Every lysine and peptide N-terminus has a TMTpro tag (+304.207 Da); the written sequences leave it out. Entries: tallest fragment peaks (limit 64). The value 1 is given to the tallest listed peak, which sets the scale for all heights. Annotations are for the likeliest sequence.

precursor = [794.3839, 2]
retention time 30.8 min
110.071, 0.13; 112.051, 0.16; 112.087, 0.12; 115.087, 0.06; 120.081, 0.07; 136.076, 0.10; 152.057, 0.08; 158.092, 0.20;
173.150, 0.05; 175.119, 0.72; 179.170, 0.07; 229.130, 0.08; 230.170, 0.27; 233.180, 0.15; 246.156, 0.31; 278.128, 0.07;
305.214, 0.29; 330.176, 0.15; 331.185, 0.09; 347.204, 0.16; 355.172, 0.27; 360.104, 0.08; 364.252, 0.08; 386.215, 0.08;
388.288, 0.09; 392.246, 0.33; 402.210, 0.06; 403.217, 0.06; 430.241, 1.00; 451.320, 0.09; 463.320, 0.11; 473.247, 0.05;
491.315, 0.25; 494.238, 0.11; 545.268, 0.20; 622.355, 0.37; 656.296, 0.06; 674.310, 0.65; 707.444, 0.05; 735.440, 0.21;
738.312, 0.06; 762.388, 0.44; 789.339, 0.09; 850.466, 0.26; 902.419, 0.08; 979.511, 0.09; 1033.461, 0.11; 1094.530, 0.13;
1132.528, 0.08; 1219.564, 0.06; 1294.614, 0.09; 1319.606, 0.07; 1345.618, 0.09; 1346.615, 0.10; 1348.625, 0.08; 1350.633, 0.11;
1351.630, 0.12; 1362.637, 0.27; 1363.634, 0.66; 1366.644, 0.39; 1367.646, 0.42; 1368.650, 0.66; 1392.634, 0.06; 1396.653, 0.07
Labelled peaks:
mz,ion
175.119,y1
246.156,y2
347.204,y3
494.238,y4
738.312,y6
392.246,b1
491.315,b2
622.355,b3
735.440,b4
850.466,b5
979.511,b6
1094.530,b7
158.092,y1-NH3
229.130,y2-NH3
330.176,y3-NH3
430.241,y4-CH4SO
545.268,y5-CH4SO
674.310,y6-CH4SO
789.339,y7-CH4SO
902.419,y8-CH4SO
1033.461,y9-CH4SO
1132.528,y10-CH4SO
364.252,a1
463.320,a2
707.444,a4
762.388,precursor-CH4SO²⁺
360.104,int. DED
112.087,Imm-R-NH3
305.214,cleaved tag
Suggested sequence: SVMIDEDM[+15.9949]TAR [firm]
Modified residues: oxidation on M8
Molecular formula: C58[13C]7H111N15[15N]2O24S2
Explained intensity: 56%
Cleavages seen: 10 of 10
Protein match: Scaffold protein ILK (ILK, Q13418)
Residues: 324-334
Organism: Homo sapiens
Precursor neutral mass: 1586.753 Da
Residues whose order the peaks leave open: none

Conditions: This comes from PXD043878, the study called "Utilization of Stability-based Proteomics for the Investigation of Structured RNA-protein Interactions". This one is from Homo sapiens. Sample conditions: strain: LNCaP; material: nuclear lysate. The digesting enzyme was trypsin. The mass spectrometer used was Orbitrap Exploris 480, with HCD as the fragmentation method.